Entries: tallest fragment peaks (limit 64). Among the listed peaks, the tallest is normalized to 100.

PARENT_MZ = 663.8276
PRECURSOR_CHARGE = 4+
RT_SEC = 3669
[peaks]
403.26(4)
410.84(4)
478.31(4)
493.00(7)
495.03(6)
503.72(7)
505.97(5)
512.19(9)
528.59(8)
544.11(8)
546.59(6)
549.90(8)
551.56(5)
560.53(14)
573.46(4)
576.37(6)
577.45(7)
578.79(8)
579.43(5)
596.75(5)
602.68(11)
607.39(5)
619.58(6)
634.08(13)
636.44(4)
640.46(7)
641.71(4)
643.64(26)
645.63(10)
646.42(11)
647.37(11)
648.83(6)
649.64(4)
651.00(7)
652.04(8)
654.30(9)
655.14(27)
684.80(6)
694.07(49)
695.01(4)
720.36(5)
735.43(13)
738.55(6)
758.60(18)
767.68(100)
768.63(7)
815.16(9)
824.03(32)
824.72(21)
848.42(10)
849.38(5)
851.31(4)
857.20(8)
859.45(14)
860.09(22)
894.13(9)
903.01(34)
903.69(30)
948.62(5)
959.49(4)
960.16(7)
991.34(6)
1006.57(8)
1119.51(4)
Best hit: KEGYEQISAIFTETADQEKEHAK (almost certain, 99%)
Calculated mass: 2651.2715 Da
Precursor neutral mass: 2651.281 Da
Order not shown by the fragments: K1-Y4, T14-K23
Annotation: 478.31 (b4), 512.19 (y13^3+), 560.53 (b10^2+), 578.79 (y10^2+), 602.68 (y16^3+), 607.39 (b5), 634.08 (b11^2+), 643.64 (y11^2+), 694.07 (y12^2+), 735.43 (b6), 758.60 (y13-H2O^2+), 767.68 (y13^2+), 815.16 (y14-H2O^2+), 824.03 (y14^2+), 848.42 (b7), 849.38 (b7 isotope), 859.45 (y15^2+), 894.13 (y16-H2O^2+), 903.01 (y16^2+), 1006.57 (b9), 1119.51 (b10)

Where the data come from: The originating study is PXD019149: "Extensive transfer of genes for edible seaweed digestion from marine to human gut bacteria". Sample from Bacteroides thetaiotaomicron. Recorded for this sample: strain: 3731. The digestion used trypsin. The peptide ions were fragmented by CID; the mass spectrometer was LTQ Orbitrap Classic. The fragment scans are low resolution (about ±0.5 m/z).